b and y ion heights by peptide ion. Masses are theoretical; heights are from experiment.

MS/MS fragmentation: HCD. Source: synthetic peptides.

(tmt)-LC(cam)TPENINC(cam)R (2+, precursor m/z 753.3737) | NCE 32
1) Mz 1163.493 Int 100 "y9+"
2) Mz 902.415 Int 98 "y7+"
3) Mz 343.254 Int 90 "b1+"
4) Mz 604.333 Int 73 "b3+"
5) Mz 944.471 Int 62 "b6+"
6) Mz 503.285 Int 60 "b2+"
7) Mz 676.320 Int 54 "y5+"
8) Mz 830.428 Int 54 "b5+"
9) Mz 175.119 Int 53 "y1+"
10) Mz 1003.463 Int 38 "y8+"
11) Mz 1057.555 Int 33 "b7+"
12) Mz 1171.598 Int 27 "b8+"
13) Mz 1331.629 Int 25 "b9+"
14) Mz 335.150 Int 16 "y2+"
15) Mz 449.193 Int 14 "y3+"

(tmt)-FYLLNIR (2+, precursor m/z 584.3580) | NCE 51
1) Mz 540.302 Int 100 "b2+"
2) Mz 377.239 Int 86 "b1+"
3) Mz 175.119 Int 60 "y1+"
4) Mz 653.386 Int 38 "b3+"
5) Mz 288.203 Int 10 "y2+"
6) Mz 766.470 Int 6 "b4+"
7) Mz 402.246 Int 4 "y3+"
8) Mz 515.330 Int 4 "y4+"
9) Mz 628.414 Int 3 "y5+"
10) Mz 791.477 Int 2 "y6+"
11) Mz 880.513 Int 1 "b5+"

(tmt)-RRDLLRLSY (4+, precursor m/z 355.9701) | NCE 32
1) Mz 219.805 Int 100 "b3+++"
2) Mz 347.228 Int 13 "b6+++"
3) Mz 764.466 Int 13 "y6+"
4) Mz 182.081 Int 12 "y1+"
5) Mz 181.462 Int 7 "b2+++"
6) Mz 271.690 Int 5 "b2++"
7) Mz 269.113 Int 4 "y2+"
8) Mz 329.203 Int 4 "b3++"
9) Mz 413.933 Int 4 "b8+++"
10) Mz 442.287 Int 4 "b5++"
11) Mz 384.922 Int 3 "b7+++"
12) Mz 257.499 Int 2 "b4+++"
13) Mz 295.194 Int 2 "b5+++"
14) Mz 385.745 Int 2 "b4++"
15) Mz 538.298 Int 2 "y4+"
16) Mz 651.382 Int 2 "y5+"
17) Mz 193.639 Int 1 "b1++"
18) Mz 386.271 Int 1 "b1+"

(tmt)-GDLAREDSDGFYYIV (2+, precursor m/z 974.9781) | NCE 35
1) Mz 778.365 Int 100 "b12++"
2) Mz 594.788 Int 79 "b9++"
3) Mz 696.833 Int 73 "b11++"
4) Mz 859.897 Int 61 "b13++"
5) Mz 493.759 Int 46 "b7++"
6) Mz 402.219 Int 29 "b2+"
7) Mz 623.299 Int 18 "b10++"
8) Mz 1188.569 Int 14 "b9+"
9) Mz 1392.659 Int 14 "b11+"
10) Mz 231.170 Int 10 "y2+"
11) Mz 986.510 Int 10 "b7+"
12) Mz 1555.723 Int 9 "b12+"
13) Mz 586.340 Int 7 "b4+"
14) Mz 916.439 Int 7 "b14++"
15) Mz 515.303 Int 5 "b3+"
16) Mz 1245.591 Int 5 "b10+"
17) Mz 287.192 Int 4 "b1+"
18) Mz 537.275 Int 3 "b8++"
19) Mz 1547.738 Int 3 "y13+"

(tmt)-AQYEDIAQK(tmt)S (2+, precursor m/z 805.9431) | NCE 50
1) Mz 301.207 Int 100 "b1+"
2) Mz 429.266 Int 68 "b2+"
3) Mz 836.399 Int 56 "b5+"
4) Mz 463.308 Int 12 "y2+"
5) Mz 592.329 Int 12 "b3+"
6) Mz 721.372 Int 12 "b4+"
7) Mz 662.403 Int 5 "y4+"
8) Mz 591.366 Int 4 "y3+"
9) Mz 949.483 Int 3 "b6+"
10) Mz 775.488 Int 1 "y5+"
11) Mz 1020.520 Int 1 "b7+"

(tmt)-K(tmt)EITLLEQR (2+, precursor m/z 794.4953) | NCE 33
1) Mz 303.178 Int 100 "y2+"
2) Mz 175.119 Int 36 "y1+"
3) Mz 1285.813 Int 33 "b7+"
4) Mz 643.410 Int 32 "b7++"
5) Mz 716.471 Int 29 "b2+"
6) Mz 578.889 Int 27 "b6++"
7) Mz 522.347 Int 26 "b5++"
8) Mz 707.440 Int 19 "b8++"
9) Mz 587.428 Int 17 "b1+"
10) Mz 1043.687 Int 16 "b5+"
11) Mz 1001.563 Int 15 "y8+"
12) Mz 1413.872 Int 14 "b8+"
13) Mz 1156.771 Int 13 "b6+"
14) Mz 872.520 Int 11 "y7+"
15) Mz 829.555 Int 9 "b3+"
16) Mz 930.602 Int 9 "b4+"
17) Mz 465.805 Int 8 "b4++"
18) Mz 759.436 Int 8 "y6+"
19) Mz 432.220 Int 6 "y3+"
20) Mz 545.304 Int 6 "y4+"
21) Mz 658.388 Int 4 "y5+"

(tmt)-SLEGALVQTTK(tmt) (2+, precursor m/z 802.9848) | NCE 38
1) Mz 317.202 Int 100 "b1+"
2) Mz 687.387 Int 93 "b5+"
3) Mz 376.276 Int 90 "y1+"
4) Mz 800.472 Int 80 "b6+"
5) Mz 559.329 Int 63 "b3+"
6) Mz 706.430 Int 52 "y4+"
7) Mz 430.286 Int 51 "b2+"
8) Mz 578.371 Int 51 "y3+"
9) Mz 477.323 Int 45 "y2+"
10) Mz 616.350 Int 43 "b4+"
11) Mz 899.540 Int 39 "b7+"
12) Mz 805.498 Int 32 "y5+"
13) Mz 1027.599 Int 18 "b8+"
14) Mz 1046.641 Int 18 "y8+"
15) Mz 918.582 Int 15 "y6+"
16) Mz 989.619 Int 7 "y7+"
17) Mz 1175.683 Int 7 "y9+"
18) Mz 1128.646 Int 4 "b9+"
19) Mz 1288.767 Int 4 "y10+"
20) Mz 588.345 Int 3 "y9++"

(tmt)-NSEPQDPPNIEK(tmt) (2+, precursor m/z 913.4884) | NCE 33
1) Mz 926.551 Int 100 "y6+"
2) Mz 900.426 Int 88 "b6+"
3) Mz 560.288 Int 48 "b3+"
4) Mz 376.276 Int 17 "y1+"
5) Mz 344.213 Int 12 "b1+"
6) Mz 431.245 Int 10 "b2+"
7) Mz 505.318 Int 9 "y2+"
8) Mz 829.498 Int 8 "y5+"
9) Mz 1266.689 Int 6 "y9+"
10) Mz 785.399 Int 5 "b5+"
11) Mz 463.779 Int 4 "y6++"
12) Mz 618.402 Int 4 "y3+"
13) Mz 732.445 Int 4 "y4+"
14) Mz 633.848 Int 2 "y9++"
15) Mz 657.341 Int 2 "b4+"
16) Mz 1041.578 Int 2 "y7+"

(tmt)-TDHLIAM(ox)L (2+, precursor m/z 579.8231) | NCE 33
1) Mz 348.698 Int 100 "b4++"
2) Mz 440.758 Int 80 "b6++"
3) Mz 583.304 Int 52 "b3+"
4) Mz 405.240 Int 49 "b5++"
5) Mz 696.388 Int 39 "b4+"
6) Mz 514.276 Int 32 "b7++"
7) Mz 279.137 Int 31 "y2+"
8) Mz 809.472 Int 26 "b5+"
9) Mz 350.174 Int 25 "y3+"
10) Mz 446.245 Int 17 "b2+"
11) Mz 880.509 Int 11 "b6+"
12) Mz 463.258 Int 3 "y4+"
13) Mz 331.218 Int 1 "b1+"

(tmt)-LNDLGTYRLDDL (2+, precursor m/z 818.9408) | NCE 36
1) Mz 572.324 Int 100 "b3+"
2) Mz 753.393 Int 93 "b11++"
3) Mz 695.880 Int 88 "b10++"
4) Mz 1065.557 Int 46 "y9+"
5) Mz 343.254 Int 28 "b1+"
6) Mz 843.477 Int 24 "b6+"
7) Mz 581.825 Int 23 "b8++"
8) Mz 952.473 Int 21 "y8+"
9) Mz 742.430 Int 17 "b5+"
10) Mz 685.408 Int 15 "b4+"
11) Mz 1294.627 Int 13 "y11+"
12) Mz 457.297 Int 11 "b2+"
13) Mz 1006.541 Int 7 "b7+"
14) Mz 247.129 Int 5 "y2+"
15) Mz 638.367 Int 5 "b9++"
16) Mz 132.102 Int 4 "y1+"
17) Mz 1180.584 Int 4 "y10+"
18) Mz 631.341 Int 3 "y5+"

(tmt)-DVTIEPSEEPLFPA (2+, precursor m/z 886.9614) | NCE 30
1) Mz 787.440 Int 100 "b5+"
2) Mz 187.108 Int 99 "y2+"
3) Mz 1229.610 Int 77 "b9+"
4) Mz 658.397 Int 20 "b4+"
5) Mz 1586.815 Int 20 "b12+"
6) Mz 334.176 Int 18 "y3+"
7) Mz 1439.747 Int 18 "b11+"
8) Mz 1100.567 Int 15 "b8+"
9) Mz 544.313 Int 11 "y5+"
10) Mz 545.313 Int 9 "b3+"
11) Mz 971.525 Int 7 "b7+"
12) Mz 345.197 Int 6 "b1+"
13) Mz 444.266 Int 3 "b2+"
14) Mz 1326.663 Int 3 "b10+"
15) Mz 884.493 Int 2 "b6+"
16) Mz 1228.610 Int 2 "y11+"

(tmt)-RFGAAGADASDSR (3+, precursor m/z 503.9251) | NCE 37
1) Mz 262.151 Int 100 "y2+"
2) Mz 488.264 Int 78 "b8++"
3) Mz 624.812 Int 57 "b11++"
4) Mz 535.247 Int 25 "y5+"
5) Mz 175.119 Int 16 "y1+"
6) Mz 523.783 Int 15 "b9++"
7) Mz 650.274 Int 15 "y6+"
8) Mz 778.333 Int 12 "y8+"
9) Mz 567.299 Int 10 "b10++"
10) Mz 395.232 Int 9 "b6++"
11) Mz 464.210 Int 9 "y4+"
12) Mz 430.751 Int 7 "b7++"
13) Mz 366.721 Int 4 "b5++"
14) Mz 721.311 Int 4 "y7+"
15) Mz 789.457 Int 4 "b6+"
16) Mz 849.370 Int 4 "y9+"
17) Mz 975.521 Int 4 "b8+"
18) Mz 193.639 Int 3 "b1++"
19) Mz 295.684 Int 3 "b3++"
20) Mz 331.203 Int 3 "b4++"
21) Mz 377.178 Int 3 "y3+"
22) Mz 668.328 Int 3 "b12++"
23) Mz 860.494 Int 3 "b7+"
24) Mz 386.271 Int 2 "b1+"
25) Mz 661.398 Int 2 "b4+"
26) Mz 1124.497 Int 2 "y12+"
27) Mz 590.361 Int 1 "b3+"

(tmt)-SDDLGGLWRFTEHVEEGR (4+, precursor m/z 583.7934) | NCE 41
1) Mz 547.256 Int 100 "b3+"
2) Mz 490.226 Int 72 "y4+"
3) Mz 589.294 Int 58 "y5+"
4) Mz 803.907 Int 54 "b12++"
5) Mz 232.140 Int 40 "y2+"
6) Mz 361.183 Int 31 "y3+"
7) Mz 432.229 Int 28 "b2+"
8) Mz 774.383 Int 21 "b6+"
9) Mz 175.119 Int 20 "y1+"
10) Mz 717.362 Int 17 "b5+"
11) Mz 836.913 Int 17 "y14++"
12) Mz 726.353 Int 13 "y6+"
13) Mz 615.327 Int 12 "b9++"
14) Mz 739.385 Int 12 "b11++"
15) Mz 887.467 Int 12 "b7+"
16) Mz 363.680 Int 9 "y6++"
17) Mz 660.340 Int 8 "b4+"
18) Mz 808.402 Int 6 "y13++"
19) Mz 872.436 Int 6 "b13++"
20) Mz 317.202 Int 5 "b1+"
21) Mz 723.350 Int 5 "y11++"
22) Mz 581.960 Int 4 "b13+++"
23) Mz 688.862 Int 4 "b10++"
24) Mz 956.443 Int 4 "y8+"
25) Mz 630.310 Int 3 "y10++"
26) Mz 779.892 Int 3 "y12++"
27) Mz 1103.512 Int 3 "y9+"
28) Mz 478.725 Int 2 "y8++"
29) Mz 893.455 Int 2 "y15++"

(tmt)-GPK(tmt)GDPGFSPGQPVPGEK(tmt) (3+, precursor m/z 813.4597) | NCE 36
1) Mz 659.393 Int 100 "y4+"
2) Mz 457.279 Int 85 "b5++"
3) Mz 855.514 Int 31 "y6+"
4) Mz 792.433 Int 28 "b12++"
5) Mz 913.551 Int 27 "b5+"
6) Mz 651.366 Int 20 "b9++"
7) Mz 330.200 Int 18 "y4++"
8) Mz 607.850 Int 11 "b8++"
9) Mz 376.276 Int 10 "y1+"
10) Mz 728.403 Int 9 "b11++"
11) Mz 562.340 Int 8 "y3+"
12) Mz 758.461 Int 7 "y5+"
13) Mz 1301.725 Int 7 "b9+"
14) Mz 1137.646 Int 6 "y9+"
15) Mz 534.316 Int 5 "b7++"
16) Mz 1214.693 Int 5 "b8+"
17) Mz 505.318 Int 3 "y2+"
18) Mz 890.493 Int 3 "b14++"
19) Mz 1525.821 Int 3 "y13+"
20) Mz 287.192 Int 2 "b1+"
21) Mz 569.327 Int 2 "y9++"
22) Mz 741.502 Int 2 "b3+"
23) Mz 840.959 Int 2 "b13++"
24) Mz 1040.594 Int 2 "y8+"
25) Mz 1067.625 Int 2 "b7+"
26) Mz 1583.858 Int 2 "b12+"
27) Mz 699.893 Int 1 "b10++"
28) Mz 798.524 Int 1 "b4+"
29) Mz 1224.679 Int 1 "y10+"
30) Mz 1455.800 Int 1 "b11+"